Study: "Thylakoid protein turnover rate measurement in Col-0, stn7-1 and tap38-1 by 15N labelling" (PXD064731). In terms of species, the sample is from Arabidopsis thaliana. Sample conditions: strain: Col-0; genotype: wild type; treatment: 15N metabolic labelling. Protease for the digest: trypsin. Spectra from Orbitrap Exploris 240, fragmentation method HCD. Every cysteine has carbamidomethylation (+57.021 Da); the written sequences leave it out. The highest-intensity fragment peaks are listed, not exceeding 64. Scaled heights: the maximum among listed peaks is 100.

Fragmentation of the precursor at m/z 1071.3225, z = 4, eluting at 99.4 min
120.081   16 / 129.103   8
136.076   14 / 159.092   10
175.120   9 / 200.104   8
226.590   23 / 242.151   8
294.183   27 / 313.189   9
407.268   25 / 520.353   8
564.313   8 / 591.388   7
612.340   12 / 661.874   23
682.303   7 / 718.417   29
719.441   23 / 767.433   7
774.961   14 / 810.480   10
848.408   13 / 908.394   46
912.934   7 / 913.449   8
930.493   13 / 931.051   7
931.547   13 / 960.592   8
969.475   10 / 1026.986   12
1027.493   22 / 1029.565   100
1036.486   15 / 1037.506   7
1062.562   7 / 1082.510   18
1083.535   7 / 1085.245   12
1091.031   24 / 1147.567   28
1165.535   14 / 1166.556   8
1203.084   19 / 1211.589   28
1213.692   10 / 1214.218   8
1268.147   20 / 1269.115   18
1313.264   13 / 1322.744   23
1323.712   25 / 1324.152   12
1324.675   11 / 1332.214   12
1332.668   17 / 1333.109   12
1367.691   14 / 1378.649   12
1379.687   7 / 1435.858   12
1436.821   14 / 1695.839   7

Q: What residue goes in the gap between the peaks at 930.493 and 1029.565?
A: Between the peaks lies a gap of 99.072, matching valine (V), for which the residue mass is 99.068.

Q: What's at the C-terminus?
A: It is arginine (R).

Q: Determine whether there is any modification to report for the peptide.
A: No, nothing to report.

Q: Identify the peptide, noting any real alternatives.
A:
* KLDPLEAYVPPVILAQLQIQDLEGFLNVEKPEFEACR (99%)

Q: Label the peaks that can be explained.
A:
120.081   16 immonium F / 129.103   8 none
136.076   14 immonium Y / 159.092   10 none
175.120   9 y1 / 200.104   8 internal AQ
226.590   23 none / 242.151   8 internal QL
294.183   27 internal VPP / 313.189   9 internal LAQ
407.268   25 internal PPVI / 520.353   8 internal PPVIL
564.313   8 none / 591.388   7 internal PPVILA
612.340   12 b11²⁺ / 661.874   23 b12²⁺
682.303   7 y5 / 718.417   29 b13²⁺
719.441   23 none / 767.433   7 b7
774.961   14 b14²⁺ / 810.480   10 b15²⁺
848.408   13 y14²⁺ / 908.394   46 y7
912.934   7 y15²⁺ / 913.449   8 none
930.493   13 b8 / 931.051   7 b17²⁺
931.547   13 b17²⁺ isotope / 960.592   8 none
969.475   10 y16²⁺ / 1026.986   12 y17²⁺
1027.493   22 y17²⁺ isotope / 1029.565   100 b9
1036.486   15 y8 / 1037.506   7 none
1062.562   7 none / 1082.510   18 y18-NH3²⁺
1083.535   7 none / 1085.245   12 y28³⁺
1091.031   24 y18²⁺ / 1147.567   28 y19²⁺
1165.535   14 y9 / 1166.556   8 none
1203.084   19 y20-NH3²⁺ / 1211.589   28 y20²⁺
1213.692   10 none / 1214.218   8 none
1268.147   20 y21²⁺ / 1269.115   18 none
1313.264   13 none / 1322.744   23 b12
1323.712   25 none / 1324.152   12 none
1324.675   11 none / 1332.214   12 none
1332.668   17 none / 1333.109   12 none
1367.691   14 y23²⁺ / 1378.649   12 y11
1379.687   7 none / 1435.858   12 none
1436.821   14 none / 1695.839   7 y14

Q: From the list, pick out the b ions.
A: b7, b8, b9, b11, b12, b13, b14, b15 and b17.